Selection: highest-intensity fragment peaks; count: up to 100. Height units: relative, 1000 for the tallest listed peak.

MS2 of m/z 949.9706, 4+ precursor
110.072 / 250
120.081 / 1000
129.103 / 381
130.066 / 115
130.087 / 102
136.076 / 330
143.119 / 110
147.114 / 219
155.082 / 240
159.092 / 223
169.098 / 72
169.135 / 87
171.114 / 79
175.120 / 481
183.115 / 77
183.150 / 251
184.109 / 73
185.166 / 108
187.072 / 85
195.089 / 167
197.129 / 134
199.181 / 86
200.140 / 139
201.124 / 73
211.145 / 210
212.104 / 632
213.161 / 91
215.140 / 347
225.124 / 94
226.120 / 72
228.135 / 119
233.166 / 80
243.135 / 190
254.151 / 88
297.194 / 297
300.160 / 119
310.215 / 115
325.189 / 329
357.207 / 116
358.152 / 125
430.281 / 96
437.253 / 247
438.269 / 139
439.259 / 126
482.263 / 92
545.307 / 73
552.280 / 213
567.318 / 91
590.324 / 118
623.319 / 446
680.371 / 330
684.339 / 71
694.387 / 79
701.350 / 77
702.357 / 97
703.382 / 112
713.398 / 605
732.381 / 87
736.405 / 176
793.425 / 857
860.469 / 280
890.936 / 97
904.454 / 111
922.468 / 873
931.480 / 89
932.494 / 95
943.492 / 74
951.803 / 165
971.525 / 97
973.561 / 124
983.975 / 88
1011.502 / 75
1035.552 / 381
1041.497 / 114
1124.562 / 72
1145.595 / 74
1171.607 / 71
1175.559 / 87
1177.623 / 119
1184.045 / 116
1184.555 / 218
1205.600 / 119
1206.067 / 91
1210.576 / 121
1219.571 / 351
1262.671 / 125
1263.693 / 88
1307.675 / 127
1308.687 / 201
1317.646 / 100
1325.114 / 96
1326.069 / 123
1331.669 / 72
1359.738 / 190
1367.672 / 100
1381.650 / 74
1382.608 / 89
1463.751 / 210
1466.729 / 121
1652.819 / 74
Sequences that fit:
  EITGVLYHESTHVWQWN(deam)GNGGAPGGLIEGIADYVR (0.70)
  EITGVLYHESTHVWQWNGN(deam)GGAPGGLIEGIADYVR (0.15)
  something else (0.15)
Neutral mass: 3795.853 Da
Fragment ions (best match): y1 = 175.12 | y3 = 437.25 | y4 = 552.28 | y5 = 623.32 | y6 = 736.41 | y7 = 793.43 | y8 = 922.47 | y9 = 1035.55 | y12 = 1262.67 | y13 = 1359.74 | y13^2 = 680.37 | b2 = 243.14 | b12 = 1367.67 | b12^2 = 684.34 | b13 = 1466.73 | b14 = 1652.82 | b15^2 = 890.94 | b16^2 = 983.98 | b17^2 = 1041.50 | b21^2 = 1184.05 | b22^2 = 1219.57 | b25^2 = 1325.11 | b26^2 = 1381.65 | y8-18 = 904.45 | b2-18 = 225.12 | b5-18 = 482.26 | b22-18^2 = 1210.58 | a2 = 215.14 | int. GL-28 = 143.12 | int. PG = 155.08 | int. AP = 169.10 | int. GL = 171.11 | int. VL-28 = 185.17 | int. EG = 187.07 | int. PGG = 212.10 | int. VL = 213.16 | int. GAP = 226.12 | int. GGL = 228.14 | int. IEG = 300.16 | int. PGGL = 325.19 | int. PGGLIE = 567.32 | imm H = 110.07 | imm Y = 136.08 | imm W = 159.09 | b21^2 13C = 1184.56

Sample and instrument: The digest was prepared with trypsin. The data were collected using HCD fragmentation.